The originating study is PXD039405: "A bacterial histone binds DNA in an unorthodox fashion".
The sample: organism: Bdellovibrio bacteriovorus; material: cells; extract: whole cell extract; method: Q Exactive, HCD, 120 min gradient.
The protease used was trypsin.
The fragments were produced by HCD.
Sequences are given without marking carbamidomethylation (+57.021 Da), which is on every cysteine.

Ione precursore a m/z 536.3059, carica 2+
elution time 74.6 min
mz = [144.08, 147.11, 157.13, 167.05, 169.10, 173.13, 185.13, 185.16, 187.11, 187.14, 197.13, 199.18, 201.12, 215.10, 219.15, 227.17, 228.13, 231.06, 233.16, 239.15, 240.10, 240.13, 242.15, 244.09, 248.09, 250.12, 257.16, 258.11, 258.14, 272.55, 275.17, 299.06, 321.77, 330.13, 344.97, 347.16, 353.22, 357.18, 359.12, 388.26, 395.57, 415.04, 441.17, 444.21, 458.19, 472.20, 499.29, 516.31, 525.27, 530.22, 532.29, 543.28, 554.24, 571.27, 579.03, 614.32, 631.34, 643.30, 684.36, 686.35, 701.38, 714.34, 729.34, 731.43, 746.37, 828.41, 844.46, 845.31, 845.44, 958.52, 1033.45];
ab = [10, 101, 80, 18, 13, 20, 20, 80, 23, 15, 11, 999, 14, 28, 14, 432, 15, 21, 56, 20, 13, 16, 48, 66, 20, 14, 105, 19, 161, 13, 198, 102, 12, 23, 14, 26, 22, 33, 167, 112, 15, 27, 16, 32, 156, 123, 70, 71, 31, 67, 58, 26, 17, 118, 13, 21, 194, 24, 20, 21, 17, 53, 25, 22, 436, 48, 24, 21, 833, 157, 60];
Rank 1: LLVDDQIQK, 0.99
Chemical formula: C47H82N12O16
Theoretical neutral mass: 1070.5972 Da
Precursor mass error: +0.1 ppm
Matched intensity: 78%
Backbone bonds with an ion: 8 of 8
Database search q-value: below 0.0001
Protein match: Adenylosuccinate lyase (purB, Q6MLQ8)
Taxon: Bdellovibrio bacteriovorus
Measured neutral mass: 1070.597 Da
Ion assignments: 199.18 = a2 | 845.44 = y7 | 746.37 = y6 | 227.17 = b2 | 275.17 = y2 | 631.34 = y5 | 359.12 = internal-DDQ | 258.14 = y2-NH3 | 958.52 = y8 | 458.19 = internal-VDDQ | 472.20 = internal-DDQI | 388.26 = y3 | 257.16 = y2-H2O | 147.11 = y1 | 516.31 = y4 | 499.29 = y4-NH3 | 244.09 = internal-DQ | 242.15 = internal-QI | 828.41 = y7-NH3 | 357.18 = internal-DQI | 215.10 = internal-VD | 729.34 = y6-NH3 | 330.13 = internal-VDD | 187.11 = internal-VD-CO | 231.06 = internal-DD | 614.32 = y5-NH3 | 684.36 = b6